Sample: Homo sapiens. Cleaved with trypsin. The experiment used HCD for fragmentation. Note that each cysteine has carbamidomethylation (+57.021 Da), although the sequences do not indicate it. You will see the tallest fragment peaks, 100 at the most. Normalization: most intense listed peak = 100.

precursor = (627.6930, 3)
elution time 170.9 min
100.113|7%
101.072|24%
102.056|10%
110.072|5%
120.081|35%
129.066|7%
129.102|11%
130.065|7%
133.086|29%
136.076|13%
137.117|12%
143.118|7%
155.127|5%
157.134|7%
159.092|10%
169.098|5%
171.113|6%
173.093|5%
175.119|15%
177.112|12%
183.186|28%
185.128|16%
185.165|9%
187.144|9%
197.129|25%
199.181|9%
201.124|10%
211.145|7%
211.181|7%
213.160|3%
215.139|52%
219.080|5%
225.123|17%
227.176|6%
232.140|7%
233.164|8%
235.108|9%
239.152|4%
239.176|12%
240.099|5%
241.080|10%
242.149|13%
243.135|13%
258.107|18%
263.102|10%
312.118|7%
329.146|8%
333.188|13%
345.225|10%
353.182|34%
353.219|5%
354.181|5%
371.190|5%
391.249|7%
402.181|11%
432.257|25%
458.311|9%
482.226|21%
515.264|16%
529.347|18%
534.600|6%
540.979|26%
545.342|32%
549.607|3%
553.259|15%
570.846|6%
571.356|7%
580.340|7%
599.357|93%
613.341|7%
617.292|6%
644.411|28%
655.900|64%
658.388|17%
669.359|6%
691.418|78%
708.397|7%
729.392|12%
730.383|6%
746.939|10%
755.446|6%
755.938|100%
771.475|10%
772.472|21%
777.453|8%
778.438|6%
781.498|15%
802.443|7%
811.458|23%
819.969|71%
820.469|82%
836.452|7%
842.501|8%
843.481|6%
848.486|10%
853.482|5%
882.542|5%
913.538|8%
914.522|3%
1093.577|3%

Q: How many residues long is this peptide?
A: It has 18 residues.

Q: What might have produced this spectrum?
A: ELQEALGARAALEALLGR - firm, 99%

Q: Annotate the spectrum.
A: 101.072 [Imm-Q] | 102.056 [a1] | 129.066 [int GA] | 143.118 [int LG-CO] | 157.134 [int AL-CO] | 171.113 [int LG] | 175.119 [y1] | 185.128 [int AL] | 199.181 [int LL-CO] | 215.139 [a2] | 225.123 [b2-H2O] | 227.176 [int LL] | 232.140 [y2] | 240.099 [int QE-H2O] | 242.149 [int LQ] | 243.135 [b2] | 258.107 [int QE] | 329.146 [int QEA] | 345.225 [y3] | 353.182 [b3-H2O] | 371.190 [b3] | 458.311 [y4] | 482.226 [b4-H2O] | 529.347 [y5] | 553.259 [b5-H2O] | 570.846 [y11++] | 599.357 [y12++] | 655.900 [y13++] | 658.388 [y6] | 691.418 [y14++] | 746.939 [y15-H2O++] | 755.938 [y15++] | 771.475 [y7] | 811.458 [y16-NH3++] | 819.969 [y16++] | 820.469 [y16++ isotope] | 842.501 [y8] | 913.538 [y9]